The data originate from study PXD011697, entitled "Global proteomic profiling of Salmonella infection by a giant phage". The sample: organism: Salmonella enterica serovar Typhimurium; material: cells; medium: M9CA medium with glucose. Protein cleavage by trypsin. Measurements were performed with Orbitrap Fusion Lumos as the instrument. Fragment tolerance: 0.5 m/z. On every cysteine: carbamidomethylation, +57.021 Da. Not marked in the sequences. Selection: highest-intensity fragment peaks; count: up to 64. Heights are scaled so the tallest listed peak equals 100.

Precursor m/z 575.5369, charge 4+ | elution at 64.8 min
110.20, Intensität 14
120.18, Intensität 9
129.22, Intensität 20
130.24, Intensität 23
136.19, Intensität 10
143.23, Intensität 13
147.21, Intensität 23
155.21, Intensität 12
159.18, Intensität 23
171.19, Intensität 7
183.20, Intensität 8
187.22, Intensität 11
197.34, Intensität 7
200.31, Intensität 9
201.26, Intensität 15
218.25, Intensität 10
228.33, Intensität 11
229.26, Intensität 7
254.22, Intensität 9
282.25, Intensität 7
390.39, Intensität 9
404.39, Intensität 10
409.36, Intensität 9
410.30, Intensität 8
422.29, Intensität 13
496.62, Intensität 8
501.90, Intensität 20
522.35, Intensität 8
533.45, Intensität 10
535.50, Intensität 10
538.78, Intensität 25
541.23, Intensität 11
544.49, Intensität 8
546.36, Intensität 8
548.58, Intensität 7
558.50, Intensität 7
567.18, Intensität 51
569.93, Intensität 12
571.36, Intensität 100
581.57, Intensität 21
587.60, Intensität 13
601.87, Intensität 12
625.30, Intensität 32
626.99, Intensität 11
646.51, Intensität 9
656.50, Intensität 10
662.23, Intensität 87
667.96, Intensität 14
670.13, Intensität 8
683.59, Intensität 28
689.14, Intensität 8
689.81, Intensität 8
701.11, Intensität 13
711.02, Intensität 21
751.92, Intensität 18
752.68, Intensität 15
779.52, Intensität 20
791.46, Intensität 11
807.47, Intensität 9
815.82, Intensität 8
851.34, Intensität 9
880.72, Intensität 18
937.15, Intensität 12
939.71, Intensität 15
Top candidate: QAVQIEQHYGRPMDIEWAK
Reliability: confident, 99%
PTMs: none | Elemental formula: C102H155N29O30S | Mass error: -1.3 ppm | Share of listed intensity explained: 41% | Bonds covered: 12 of 18 | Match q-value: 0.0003 | Residues the ladder does not order: Q1-V3, G10-D14
Explained peaks:
| m/z | ion |
|---|---|
| 110.20 | imm(H) |
| 136.19 | imm(Y) |
| 147.21 | y1 |
| 159.18 | imm(W) |
| 183.20 | b2-NH3 |
| 218.25 | y2 |
| 282.25 | b3-NH3 |
| 404.39 | y3 |
| 501.90 | y12³⁺ |
| 522.35 | b5-H2O |
| 533.45 | y4 |
| 544.49 | y13³⁺ |
| 571.36 | precursor-H2O⁴⁺ |
| 587.60 | y14³⁺ |
| 601.87 | y10²⁺ |
| 625.30 | y15³⁺ |
| 646.51 | y5 |
| 667.96 | y16³⁺ |
| 683.59 | y11²⁺ |
| 751.92 | y12²⁺ |
| 815.82 | y13²⁺ |
| 880.72 | y14²⁺ |
| 937.15 | y15²⁺ |